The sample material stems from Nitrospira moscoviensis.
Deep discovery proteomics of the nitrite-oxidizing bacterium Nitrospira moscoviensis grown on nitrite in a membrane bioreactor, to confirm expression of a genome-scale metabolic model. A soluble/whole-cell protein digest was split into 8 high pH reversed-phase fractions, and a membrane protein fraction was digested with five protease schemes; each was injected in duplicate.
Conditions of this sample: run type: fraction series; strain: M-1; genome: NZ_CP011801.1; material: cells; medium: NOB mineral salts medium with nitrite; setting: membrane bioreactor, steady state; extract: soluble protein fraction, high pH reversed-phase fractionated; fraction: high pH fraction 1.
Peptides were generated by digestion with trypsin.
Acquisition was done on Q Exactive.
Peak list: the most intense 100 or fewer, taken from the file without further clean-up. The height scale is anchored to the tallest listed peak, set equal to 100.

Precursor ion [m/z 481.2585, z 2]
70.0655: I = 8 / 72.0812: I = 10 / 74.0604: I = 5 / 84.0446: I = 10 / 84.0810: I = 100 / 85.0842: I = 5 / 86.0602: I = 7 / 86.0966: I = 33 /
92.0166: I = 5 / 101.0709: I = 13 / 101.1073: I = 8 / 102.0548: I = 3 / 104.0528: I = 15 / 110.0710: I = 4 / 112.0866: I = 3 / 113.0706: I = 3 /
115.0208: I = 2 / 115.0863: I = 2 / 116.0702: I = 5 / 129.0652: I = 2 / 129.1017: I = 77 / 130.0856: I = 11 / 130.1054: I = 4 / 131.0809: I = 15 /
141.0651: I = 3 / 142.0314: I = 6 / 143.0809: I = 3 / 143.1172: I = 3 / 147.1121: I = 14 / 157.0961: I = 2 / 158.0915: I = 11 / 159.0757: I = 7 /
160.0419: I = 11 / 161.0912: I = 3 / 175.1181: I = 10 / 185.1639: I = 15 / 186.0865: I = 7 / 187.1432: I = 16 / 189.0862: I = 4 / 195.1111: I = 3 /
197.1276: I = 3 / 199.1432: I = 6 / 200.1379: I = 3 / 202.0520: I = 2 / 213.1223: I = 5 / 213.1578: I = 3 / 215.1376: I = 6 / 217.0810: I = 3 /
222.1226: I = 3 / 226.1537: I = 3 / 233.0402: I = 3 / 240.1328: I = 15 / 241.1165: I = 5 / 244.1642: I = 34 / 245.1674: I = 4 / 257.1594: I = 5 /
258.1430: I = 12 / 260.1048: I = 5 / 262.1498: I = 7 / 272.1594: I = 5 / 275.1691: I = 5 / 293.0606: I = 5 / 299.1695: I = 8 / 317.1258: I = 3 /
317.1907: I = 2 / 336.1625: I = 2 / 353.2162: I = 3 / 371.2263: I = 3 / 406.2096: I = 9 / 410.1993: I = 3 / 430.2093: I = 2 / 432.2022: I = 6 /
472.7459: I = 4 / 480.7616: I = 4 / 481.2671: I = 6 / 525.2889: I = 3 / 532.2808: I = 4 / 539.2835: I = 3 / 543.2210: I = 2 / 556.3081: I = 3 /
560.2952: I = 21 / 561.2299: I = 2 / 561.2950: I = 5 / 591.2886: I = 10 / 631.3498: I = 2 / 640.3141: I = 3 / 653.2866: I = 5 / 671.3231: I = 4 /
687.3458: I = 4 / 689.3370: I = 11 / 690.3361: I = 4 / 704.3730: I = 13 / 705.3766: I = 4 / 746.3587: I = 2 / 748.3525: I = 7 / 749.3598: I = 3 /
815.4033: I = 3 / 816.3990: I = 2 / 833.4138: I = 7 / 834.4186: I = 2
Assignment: KEIGQMQK
Probability correct: 99%
Formula: C40H72N12O13S; Precursor mass error: -4.0 ppm; Bond coverage: 6 of 7; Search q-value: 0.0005; Protein match: Small ribosomal subunit protein uS2 (rpsB, A0A0K2GB56); Taxon: Nitrospira moscoviensis; Neutral mass: 960.502 Da
Ion assignments: 84.0810 is imm K-17, 129.1017 is y1-18, 86.0966 is imm L/I, 240.1328 is b2-18, 104.0528 is imm M, 147.1121 is y1, 704.3730 is y6, 101.0709 is imm Q, 258.1430 is b2, 130.0856 is y1-17, 591.2886 is y5, 84.0446 is imm E-18, 406.2096 is y3, 101.1073 is a1, 299.1695 is int IGQ, 833.4138 is y7, 257.1594 is y2-18, 275.1691 is y2, 241.1165 is b2-17, 85.0842 is imm K-17+i, 130.1054 is y1-18+i, 687.3458 is b6, 705.3766 is y6+i, 472.7459 is parent-17^2, 815.4033 is b7, 539.2835 is b5-17, 102.0548 is imm E, 556.3081 is b5, 317.1258 is int GQM, 371.2263 is b3, 353.2162 is b3-18, 834.4186 is y7+i, 430.2093 is int IGQM